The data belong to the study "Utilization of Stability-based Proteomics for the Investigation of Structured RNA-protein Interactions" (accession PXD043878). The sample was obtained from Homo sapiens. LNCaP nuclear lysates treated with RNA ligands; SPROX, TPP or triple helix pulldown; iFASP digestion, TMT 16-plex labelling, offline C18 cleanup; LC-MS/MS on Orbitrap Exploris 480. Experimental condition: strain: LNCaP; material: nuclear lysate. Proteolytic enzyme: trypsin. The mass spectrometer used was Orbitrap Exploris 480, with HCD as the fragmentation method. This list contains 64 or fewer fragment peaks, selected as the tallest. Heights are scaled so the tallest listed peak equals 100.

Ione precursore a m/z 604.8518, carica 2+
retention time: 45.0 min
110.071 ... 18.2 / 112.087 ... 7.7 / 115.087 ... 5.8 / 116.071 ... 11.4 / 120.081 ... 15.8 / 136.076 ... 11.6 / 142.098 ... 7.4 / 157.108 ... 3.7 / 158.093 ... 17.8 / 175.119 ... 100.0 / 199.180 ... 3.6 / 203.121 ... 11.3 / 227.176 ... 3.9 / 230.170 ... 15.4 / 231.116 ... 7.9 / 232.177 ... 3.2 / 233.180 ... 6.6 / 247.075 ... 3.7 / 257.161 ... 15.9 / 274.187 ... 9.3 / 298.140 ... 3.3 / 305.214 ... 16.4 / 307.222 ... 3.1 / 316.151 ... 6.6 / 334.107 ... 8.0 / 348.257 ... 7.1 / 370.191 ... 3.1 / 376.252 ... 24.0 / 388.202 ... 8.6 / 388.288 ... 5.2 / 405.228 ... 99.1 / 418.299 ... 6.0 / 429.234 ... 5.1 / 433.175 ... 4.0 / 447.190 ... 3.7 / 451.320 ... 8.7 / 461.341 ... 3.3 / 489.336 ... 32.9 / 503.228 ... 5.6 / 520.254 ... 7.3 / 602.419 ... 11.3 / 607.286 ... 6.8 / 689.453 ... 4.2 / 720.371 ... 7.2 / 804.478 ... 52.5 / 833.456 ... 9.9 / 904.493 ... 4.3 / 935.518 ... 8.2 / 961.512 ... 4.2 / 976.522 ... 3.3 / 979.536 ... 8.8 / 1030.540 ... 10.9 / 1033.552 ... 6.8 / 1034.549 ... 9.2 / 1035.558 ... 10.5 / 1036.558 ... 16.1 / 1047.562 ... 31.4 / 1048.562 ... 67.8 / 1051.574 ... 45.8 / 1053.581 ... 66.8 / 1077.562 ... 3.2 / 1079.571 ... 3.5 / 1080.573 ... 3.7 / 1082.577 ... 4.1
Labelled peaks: 175.119 = y1; 405.228 = y3; 804.478 = b5; 489.336 = b2; 376.252 = b1; 158.093 = y1-17; 305.214 = cleaved tag; 257.161 = y2-17; 203.121 = int. MV-28; 602.419 = b3; 833.456 = y7; 274.187 = y2; 388.202 = y3-17; 935.518 = b6; 334.107 = int. SDM; 231.116 = int. MV; 112.087 = R-17 immonium; 520.254 = y4; 720.371 = y6; 348.257 = a1; 607.286 = y5; 316.151 = int. LSD; 503.228 = y4-17; 429.234 = int. LLSD; 689.453 = b4; 433.175 = int. SDMV; 227.176 = int. LL; 247.075 = int. DM; 447.190 = int. LSDM; 157.108 = y1-18; 199.180 = int. LL-28; 461.341 = a2; 298.140 = int. LSD-18
Peptide: (tmtpro)-ALLSDMVR 99%
Chemical formula: C46[13C]7H94N12[15N]2O15S
Calculated monoisotopic mass: 1207.6919 Da
Precursor mass error: -2.4 ppm
Matched intensity: 55%
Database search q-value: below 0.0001
Organism: Homo sapiens